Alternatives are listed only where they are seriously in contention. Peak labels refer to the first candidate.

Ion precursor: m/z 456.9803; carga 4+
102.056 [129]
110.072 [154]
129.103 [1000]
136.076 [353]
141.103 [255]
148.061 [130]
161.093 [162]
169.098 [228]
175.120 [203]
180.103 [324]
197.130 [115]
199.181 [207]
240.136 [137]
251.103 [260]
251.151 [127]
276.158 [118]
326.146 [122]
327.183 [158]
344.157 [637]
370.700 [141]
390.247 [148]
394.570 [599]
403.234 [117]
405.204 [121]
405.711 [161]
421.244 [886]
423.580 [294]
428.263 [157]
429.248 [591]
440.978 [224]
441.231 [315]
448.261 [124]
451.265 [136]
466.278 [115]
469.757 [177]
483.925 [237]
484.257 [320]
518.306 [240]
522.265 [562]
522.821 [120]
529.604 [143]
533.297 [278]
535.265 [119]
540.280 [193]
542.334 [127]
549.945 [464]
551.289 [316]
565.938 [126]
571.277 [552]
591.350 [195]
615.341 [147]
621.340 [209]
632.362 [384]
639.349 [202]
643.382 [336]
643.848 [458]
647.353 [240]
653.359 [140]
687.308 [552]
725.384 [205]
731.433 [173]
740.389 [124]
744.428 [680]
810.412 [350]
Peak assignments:
y1 +R	175.12
y3 +SK	390.25
y4 +Q	518.31
y5 +E	647.35
y6 +Y	810.41
y6^2	405.71
y7^2 +K	469.76
y8^2 +Y	551.29
y9^2 +K	615.34
y10^2 +G	643.85
y11^2 +Y	725.38
y11^3	483.93
y12^3 +D	522.27
y13^3 +M[Oxidation]	571.28
b2-CH4SO	197.13
precursor-CH4SO^4	440.98
immonium E	102.06
immonium Y	136.08
precursor-CH4SO^4+i	441.23
y11^3+i	484.26
Likeliest peptide: LM[Oxidation]DYGKYKYEQSKR
Confidence: 0.99
Other candidates: -
Modified residues: oxidation on M2 | Formula: C81H125N21O25S | Theoretical neutral mass: 1823.8876 Da | Matched intensity: 31% | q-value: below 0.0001 | Neutral mass: 1823.892 Da | Order not fixed by the main ion series: S12-K13
Further peaks fit a co-eluting peptide: TSHITVVVKEKE, 3+, precursor 457.26. Ions: y1 148.06, y2 276.16, b3 326.15, y4 533.30, b5 540.28, y5 632.36, b6 639.35, y6 731.43

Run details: The sample was prepared from Desulfofundulus sp. TPOSR. The sample: strain: TPOSR (DSM 110707); genome: GCF_011393055.1; material: cells; treatment: lactate (20 mM) as electron donor; time: mid-exponential phase. Proteins were subjected to digestion with trypsin. Fragmentation: HCD; instrument: Orbitrap Exploris 480.